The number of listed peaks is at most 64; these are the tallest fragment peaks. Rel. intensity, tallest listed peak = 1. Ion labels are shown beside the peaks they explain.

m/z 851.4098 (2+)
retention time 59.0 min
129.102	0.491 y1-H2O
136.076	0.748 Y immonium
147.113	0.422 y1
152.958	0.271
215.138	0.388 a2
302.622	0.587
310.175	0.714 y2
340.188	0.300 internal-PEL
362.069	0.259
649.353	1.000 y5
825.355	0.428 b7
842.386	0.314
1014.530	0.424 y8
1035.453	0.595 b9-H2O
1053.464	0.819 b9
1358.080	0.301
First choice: ELGDC(cam)IHLDPELYK
Conf.: 0.90
Lower-ranked matches: n/a
Calculated monoisotopic mass: 1700.8080 Da
Error: -1.7 ppm
Explained intensity: 79%
Cleavages seen: 5 of 13
Observed mass: 1700.805 Da
Residues the ladder does not order: E1-I6, L8-D9, P10-L12

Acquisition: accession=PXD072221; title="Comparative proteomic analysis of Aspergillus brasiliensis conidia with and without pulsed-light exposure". The biological source of the sample is Aspergillus brasiliensis CBS 101740. The digest was prepared with trypsin. Data were collected on Q Exactive HF.